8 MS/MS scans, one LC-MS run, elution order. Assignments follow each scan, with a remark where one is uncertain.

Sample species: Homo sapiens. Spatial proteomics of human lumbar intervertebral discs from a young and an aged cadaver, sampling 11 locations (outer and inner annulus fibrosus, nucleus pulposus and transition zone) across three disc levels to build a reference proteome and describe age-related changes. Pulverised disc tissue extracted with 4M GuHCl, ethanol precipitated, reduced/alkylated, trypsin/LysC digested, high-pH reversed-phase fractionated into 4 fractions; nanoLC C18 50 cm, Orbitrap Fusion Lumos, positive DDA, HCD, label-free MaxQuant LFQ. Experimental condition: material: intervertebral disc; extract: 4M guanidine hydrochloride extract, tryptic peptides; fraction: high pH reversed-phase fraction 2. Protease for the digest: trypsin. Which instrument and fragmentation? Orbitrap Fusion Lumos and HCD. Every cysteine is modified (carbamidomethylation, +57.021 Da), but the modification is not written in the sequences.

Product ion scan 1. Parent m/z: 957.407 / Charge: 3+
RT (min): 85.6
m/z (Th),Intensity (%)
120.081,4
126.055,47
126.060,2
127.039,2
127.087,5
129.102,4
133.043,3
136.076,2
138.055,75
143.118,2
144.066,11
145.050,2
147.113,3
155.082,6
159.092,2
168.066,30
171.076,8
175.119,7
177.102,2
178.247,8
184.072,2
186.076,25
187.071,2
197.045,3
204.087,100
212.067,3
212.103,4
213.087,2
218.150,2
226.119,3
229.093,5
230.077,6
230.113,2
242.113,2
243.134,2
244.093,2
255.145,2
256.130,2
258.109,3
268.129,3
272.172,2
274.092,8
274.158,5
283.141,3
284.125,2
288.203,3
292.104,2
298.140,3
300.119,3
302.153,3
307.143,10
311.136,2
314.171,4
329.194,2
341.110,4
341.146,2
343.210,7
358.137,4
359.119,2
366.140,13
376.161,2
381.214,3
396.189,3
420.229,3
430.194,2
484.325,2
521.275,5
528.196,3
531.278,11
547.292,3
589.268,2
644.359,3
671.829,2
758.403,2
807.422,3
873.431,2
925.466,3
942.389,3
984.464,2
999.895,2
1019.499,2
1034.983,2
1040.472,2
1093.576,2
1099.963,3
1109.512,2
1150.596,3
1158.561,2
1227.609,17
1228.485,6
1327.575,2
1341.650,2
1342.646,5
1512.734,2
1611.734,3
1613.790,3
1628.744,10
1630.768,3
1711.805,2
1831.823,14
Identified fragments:
* 147.113 = y1
* 218.150 = y2
* 381.214 = y3
* 129.102 = y1-H2O
* 1040.472 = y9-NH3
* 138.055 = oxonium HexNAc fragment
* 144.066 = oxonium HexNAc fragment
* 168.066 = oxonium HexNAc-2H2O
* 186.076 = oxonium HexNAc-H2O
* 204.087 = oxonium HexNAc
* 366.140 = oxonium HexHexNAc
* 528.196 = oxonium Hex2HexNAc
* 1628.744 = Y0
* 1831.823 = Y1
* 229.093 = internal NN
* 243.134 = internal LE
* 244.093 = internal EN
* 358.137 = internal ENN
* 120.081 = Imm-F
* 136.076 = Imm-Y
Putative peptide: VDLEDFENNTAYAK with an N-glycan of about 1241 Da, composition not settled - 0.90

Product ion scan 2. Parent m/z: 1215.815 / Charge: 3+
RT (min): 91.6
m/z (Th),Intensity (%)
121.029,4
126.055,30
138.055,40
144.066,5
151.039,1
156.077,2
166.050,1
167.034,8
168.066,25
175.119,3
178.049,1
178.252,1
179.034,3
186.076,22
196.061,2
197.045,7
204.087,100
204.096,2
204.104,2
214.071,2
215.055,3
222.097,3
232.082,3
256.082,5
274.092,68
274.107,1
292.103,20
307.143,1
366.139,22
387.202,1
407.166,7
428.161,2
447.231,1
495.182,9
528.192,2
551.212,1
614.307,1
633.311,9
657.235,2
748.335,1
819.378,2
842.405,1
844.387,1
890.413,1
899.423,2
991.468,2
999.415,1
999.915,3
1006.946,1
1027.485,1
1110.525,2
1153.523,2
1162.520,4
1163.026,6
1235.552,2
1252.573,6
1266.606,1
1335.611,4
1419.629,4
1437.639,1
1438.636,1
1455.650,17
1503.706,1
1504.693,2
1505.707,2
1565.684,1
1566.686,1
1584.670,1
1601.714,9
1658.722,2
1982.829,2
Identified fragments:
* 175.119 = y1
* 447.231 = y4
* 633.311 = y5
* 748.335 = y6
* 819.378 = y7
* 890.413 = y8
* 991.468 = y9
* 138.055 = oxonium HexNAc fragment
* 144.066 = oxonium HexNAc fragment
* 168.066 = oxonium HexNAc-2H2O
* 186.076 = oxonium HexNAc-H2O
* 204.087 = oxonium HexNAc
* 274.092 = oxonium NeuAc-H2O
* 292.103 = oxonium NeuAc
* 366.139 = oxonium HexHexNAc
* 528.192 = oxonium Hex2HexNAc
* 657.235 = oxonium HexHexNAcNeuAc
* 1252.573 = Y0
* 1455.650 = Y1
* 1601.714 = Y1+Fuc
* 1658.722 = Y2
* 1982.829 = Y4
Putative peptide: N(HexNAc5Hex4Fuc1NeuAc2)FTAADWGQSR picked at isotope +1 - 0.90
Chemical formula: C146H226N24O83
Organism: Homo sapiens

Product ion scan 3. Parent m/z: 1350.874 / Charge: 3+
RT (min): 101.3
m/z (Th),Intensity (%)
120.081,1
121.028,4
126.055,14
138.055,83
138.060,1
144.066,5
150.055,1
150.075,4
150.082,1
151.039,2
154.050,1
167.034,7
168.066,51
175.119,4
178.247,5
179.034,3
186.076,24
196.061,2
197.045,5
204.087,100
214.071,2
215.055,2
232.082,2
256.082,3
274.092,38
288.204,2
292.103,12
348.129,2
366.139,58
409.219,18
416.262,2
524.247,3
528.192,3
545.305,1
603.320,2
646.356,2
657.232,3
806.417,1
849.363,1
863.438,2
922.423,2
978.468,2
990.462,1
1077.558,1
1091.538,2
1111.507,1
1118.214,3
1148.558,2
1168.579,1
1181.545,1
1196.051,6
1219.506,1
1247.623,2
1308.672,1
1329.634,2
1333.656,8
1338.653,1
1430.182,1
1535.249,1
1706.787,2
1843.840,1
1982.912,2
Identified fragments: -
Putative peptide: unknown

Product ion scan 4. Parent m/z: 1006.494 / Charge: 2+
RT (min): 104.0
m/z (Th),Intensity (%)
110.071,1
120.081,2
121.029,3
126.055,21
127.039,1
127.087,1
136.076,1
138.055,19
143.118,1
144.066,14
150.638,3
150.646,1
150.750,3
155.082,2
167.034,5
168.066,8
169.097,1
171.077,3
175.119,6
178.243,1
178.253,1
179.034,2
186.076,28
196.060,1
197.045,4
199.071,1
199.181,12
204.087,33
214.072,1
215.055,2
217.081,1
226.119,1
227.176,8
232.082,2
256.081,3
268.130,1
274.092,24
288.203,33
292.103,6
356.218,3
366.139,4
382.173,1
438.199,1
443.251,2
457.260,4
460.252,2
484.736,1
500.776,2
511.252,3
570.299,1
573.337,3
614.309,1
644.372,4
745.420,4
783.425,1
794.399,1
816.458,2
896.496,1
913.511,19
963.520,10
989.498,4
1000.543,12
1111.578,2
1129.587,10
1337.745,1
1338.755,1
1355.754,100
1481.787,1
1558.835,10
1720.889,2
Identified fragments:
* 175.119 = y1
* 288.203 = y2
* 460.252 = y4
* 573.337 = y5
* 644.372 = y6
* 745.420 = y7
* 816.458 = y8
* 913.511 = y9
* 457.260 = y9(2+)
* 1000.543 = y10
* 500.776 = y10(2+)
* 1129.587 = y11
* 227.176 = b2
* 356.218 = b3
* 443.251 = b4
* 783.425 = b8
* 1111.578 = y11-H2O
* 199.181 = a2
* 138.055 = oxonium HexNAc fragment
* 144.066 = oxonium HexNAc fragment
* 168.066 = oxonium HexNAc-2H2O
* 186.076 = oxonium HexNAc-H2O
* 204.087 = oxonium HexNAc
* 274.092 = oxonium NeuAc-H2O
* 292.103 = oxonium NeuAc
* 366.139 = oxonium HexHexNAc
* 1355.754 = Y0
* 1558.835 = Y1
* 169.097 = internal PA
* 199.071 = internal ES-H2O
* 217.081 = internal ES
Putative peptide: LLESPATALGDIR with O-linked sugar of composition HexNAc1Hex1NeuAc1 (+656.228 Da); the site is not settled - 0.90

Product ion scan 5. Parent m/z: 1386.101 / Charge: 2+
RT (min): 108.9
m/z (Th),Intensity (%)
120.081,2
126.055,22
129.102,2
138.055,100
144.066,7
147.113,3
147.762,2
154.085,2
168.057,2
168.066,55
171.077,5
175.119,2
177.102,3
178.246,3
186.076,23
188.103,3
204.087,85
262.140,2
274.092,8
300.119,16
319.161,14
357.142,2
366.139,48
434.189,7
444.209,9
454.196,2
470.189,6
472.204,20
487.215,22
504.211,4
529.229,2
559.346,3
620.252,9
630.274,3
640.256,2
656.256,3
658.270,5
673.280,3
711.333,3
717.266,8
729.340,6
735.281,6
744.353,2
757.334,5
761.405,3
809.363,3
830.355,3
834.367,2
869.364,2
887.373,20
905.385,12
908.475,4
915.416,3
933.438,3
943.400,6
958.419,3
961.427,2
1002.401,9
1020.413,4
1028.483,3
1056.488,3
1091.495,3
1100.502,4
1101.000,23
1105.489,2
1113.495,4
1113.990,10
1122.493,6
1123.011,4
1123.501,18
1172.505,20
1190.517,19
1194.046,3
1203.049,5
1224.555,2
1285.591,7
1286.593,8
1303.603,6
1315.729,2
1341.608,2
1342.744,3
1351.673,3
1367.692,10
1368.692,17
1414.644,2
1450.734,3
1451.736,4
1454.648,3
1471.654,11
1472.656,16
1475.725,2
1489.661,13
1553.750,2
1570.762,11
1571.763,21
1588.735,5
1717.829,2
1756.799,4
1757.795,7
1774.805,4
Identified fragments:
* 147.113 = y1
* 559.346 = y5
* 761.405 = y7
* 908.475 = y8
* 129.102 = y1-H2O
* 138.055 = oxonium HexNAc fragment
* 144.066 = oxonium HexNAc fragment
* 168.066 = oxonium HexNAc-2H2O
* 186.076 = oxonium HexNAc-H2O
* 204.087 = oxonium HexNAc
* 366.139 = oxonium HexHexNAc
* 1367.692 = Y0
* 1570.762 = Y1
* 120.081 = Imm-F
* 1368.692 = Y0 isotope
* 1571.763 = Y1 isotope
Putative peptide: NMTLFSDLVAEK plus an N-glycan near 1404 Da; its composition is open - 0.90

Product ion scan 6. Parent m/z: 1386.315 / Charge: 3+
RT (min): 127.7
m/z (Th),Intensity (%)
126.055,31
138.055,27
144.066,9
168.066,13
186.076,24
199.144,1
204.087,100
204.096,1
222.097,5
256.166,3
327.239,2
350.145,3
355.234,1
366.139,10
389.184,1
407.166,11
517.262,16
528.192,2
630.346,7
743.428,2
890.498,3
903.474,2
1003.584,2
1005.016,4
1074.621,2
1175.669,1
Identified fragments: -
Putative peptide: no confident match

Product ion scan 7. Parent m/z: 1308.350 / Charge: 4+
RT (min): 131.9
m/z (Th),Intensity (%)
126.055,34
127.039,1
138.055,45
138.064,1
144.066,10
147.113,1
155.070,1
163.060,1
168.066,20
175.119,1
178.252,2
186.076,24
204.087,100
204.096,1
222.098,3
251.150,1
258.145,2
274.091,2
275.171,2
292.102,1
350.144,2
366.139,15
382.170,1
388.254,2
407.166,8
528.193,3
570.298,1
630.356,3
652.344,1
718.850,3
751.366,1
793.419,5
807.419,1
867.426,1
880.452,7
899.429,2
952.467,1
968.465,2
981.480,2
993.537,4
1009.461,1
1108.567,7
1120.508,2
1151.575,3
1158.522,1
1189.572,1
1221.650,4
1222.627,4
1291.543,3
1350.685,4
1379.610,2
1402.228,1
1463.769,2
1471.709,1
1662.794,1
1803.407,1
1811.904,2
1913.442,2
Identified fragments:
* 147.113 = y1
* 275.171 = y2
* 388.254 = y3
* 630.356 = y5
* 793.419 = y6
* 880.452 = y7
* 993.537 = y8
* 1108.567 = y9
* 1221.650 = y10
* 1350.685 = y11
* 1463.769 = y12
* 652.344 = b6
* 867.426 = b8
* 981.480 = b9
* 1151.575 = b11
* 1222.627 = b12
* 258.145 = y2-NH3
* 138.055 = oxonium HexNAc fragment
* 144.066 = oxonium HexNAc fragment
* 168.066 = oxonium HexNAc-2H2O
* 186.076 = oxonium HexNAc-H2O
* 204.087 = oxonium HexNAc
* 366.139 = oxonium HexHexNAc
* 528.193 = oxonium Hex2HexNAc
* 1811.904 = Y0(2+)
* 1913.442 = Y1(2+)
Putative peptide: LSHNSLTNNGLASNTFNSSSLLELDLSYNQLQK carrying about 1607 Da of N-glycan of unsettled composition, taking the precursor as the M+1 isotope peak - 0.90

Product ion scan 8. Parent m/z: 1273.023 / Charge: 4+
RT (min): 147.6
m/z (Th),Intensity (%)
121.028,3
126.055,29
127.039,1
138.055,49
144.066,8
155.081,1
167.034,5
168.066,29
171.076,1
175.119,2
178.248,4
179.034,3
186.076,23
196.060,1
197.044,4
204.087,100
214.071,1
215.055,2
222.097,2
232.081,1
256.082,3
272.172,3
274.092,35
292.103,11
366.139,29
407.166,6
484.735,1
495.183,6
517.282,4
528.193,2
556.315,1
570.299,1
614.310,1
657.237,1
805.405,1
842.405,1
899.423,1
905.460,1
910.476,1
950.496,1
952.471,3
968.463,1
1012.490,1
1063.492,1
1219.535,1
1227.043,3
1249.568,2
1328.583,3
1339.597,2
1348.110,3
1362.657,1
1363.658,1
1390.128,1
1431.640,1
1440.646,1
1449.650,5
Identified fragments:
* 517.282 = y4
* 805.405 = y6
* 1063.492 = y8
* 1249.568 = y9
* 1362.657 = y10
* 1227.043 = y20(2+)
* 138.055 = oxonium HexNAc fragment
* 144.066 = oxonium HexNAc fragment
* 168.066 = oxonium HexNAc-2H2O
* 186.076 = oxonium HexNAc-H2O
* 204.087 = oxonium HexNAc
* 366.139 = oxonium HexHexNAc
* 528.193 = oxonium Hex2HexNAc
* 1348.110 = Y0(2+)
* 1449.650 = Y1(2+)
* 155.081 = internal PG
* 1363.658 = y10 isotope
Putative peptide: ELPGVCNETMMALWEECKPCLK, glycosylated (about 2394 Da of glycan, composition uncertain) - 0.90